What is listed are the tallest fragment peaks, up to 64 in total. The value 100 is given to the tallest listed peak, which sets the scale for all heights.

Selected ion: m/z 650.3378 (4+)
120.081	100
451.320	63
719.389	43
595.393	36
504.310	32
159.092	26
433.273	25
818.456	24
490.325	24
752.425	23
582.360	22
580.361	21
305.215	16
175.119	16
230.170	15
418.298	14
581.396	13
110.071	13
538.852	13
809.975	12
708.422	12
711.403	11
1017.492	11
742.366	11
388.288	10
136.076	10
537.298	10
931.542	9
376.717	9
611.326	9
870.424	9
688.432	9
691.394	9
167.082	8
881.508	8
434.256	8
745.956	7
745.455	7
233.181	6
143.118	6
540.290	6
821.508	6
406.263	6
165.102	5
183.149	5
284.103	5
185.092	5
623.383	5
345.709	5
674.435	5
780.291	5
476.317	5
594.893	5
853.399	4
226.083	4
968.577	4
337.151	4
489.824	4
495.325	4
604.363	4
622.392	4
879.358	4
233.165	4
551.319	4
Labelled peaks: imm. F at 120.081 | cleaved tag at 305.215 | y3-H2O^2 at 345.709 | b1 at 433.273 | y1 at 451.320 | a2 at 476.317 | b2 at 504.310 | y2 at 580.361 | a3 at 623.383 | y3-NH3 at 691.394 | y3 at 708.422 | b4 at 752.425 | y4 at 821.508 | y5 at 968.577
Call: (tmtpro)-QAFTPSSTM(ox)MEVFLQEK(tmtpro) (prob. 50%); or (tmtpro)-QAFTPSSTMM(ox)EVFLQEK(tmtpro) (prob. 50%)
These differ only in where the modification sits.
Protein match: Ubiquitin-associated protein 2-like (UBAP2L, Q14157)

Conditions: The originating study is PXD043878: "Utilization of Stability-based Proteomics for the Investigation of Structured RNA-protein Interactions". Source species: Homo sapiens. Sample details: strain: LNCaP; material: nuclear lysate. Protease for the digest: trypsin. Peptides were fragmented with HCD and the spectra were recorded on Orbitrap Exploris 480.